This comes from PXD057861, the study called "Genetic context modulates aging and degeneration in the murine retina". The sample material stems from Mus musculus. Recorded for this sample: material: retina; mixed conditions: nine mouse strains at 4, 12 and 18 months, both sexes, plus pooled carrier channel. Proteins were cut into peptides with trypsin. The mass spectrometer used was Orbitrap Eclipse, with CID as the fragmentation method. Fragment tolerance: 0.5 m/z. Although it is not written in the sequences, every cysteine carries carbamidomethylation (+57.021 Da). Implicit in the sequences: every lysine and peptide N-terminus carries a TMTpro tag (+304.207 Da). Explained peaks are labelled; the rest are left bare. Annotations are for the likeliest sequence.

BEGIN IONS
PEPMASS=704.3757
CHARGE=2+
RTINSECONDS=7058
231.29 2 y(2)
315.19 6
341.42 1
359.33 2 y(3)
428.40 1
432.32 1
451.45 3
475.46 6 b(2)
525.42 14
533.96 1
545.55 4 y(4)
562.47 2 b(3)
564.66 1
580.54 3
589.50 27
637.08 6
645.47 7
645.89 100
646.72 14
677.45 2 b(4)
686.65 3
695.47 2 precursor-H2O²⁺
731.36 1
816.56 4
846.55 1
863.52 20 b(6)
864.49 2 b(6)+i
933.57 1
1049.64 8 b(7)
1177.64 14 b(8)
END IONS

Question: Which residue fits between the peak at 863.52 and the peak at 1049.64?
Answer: Here the gap is 186.12, a match for tryptophan (W) with its residue mass of 186.08.

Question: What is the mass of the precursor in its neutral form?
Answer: The expression (m/z − 1.00728) × 2 evaluates to 1406.737 Da.

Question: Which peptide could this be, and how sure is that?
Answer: {"GLSDGEWQLV": 0.99}

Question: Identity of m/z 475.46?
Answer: The ion b(2) gives the peak at m/z 475.46; it corresponds to the first 2 residues (GL), charge 1+.

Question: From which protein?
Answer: Myoglobin (Mb, P04247), residues 2 to 11.

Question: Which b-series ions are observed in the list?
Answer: b2, b3, b4, b6, b7 and b8.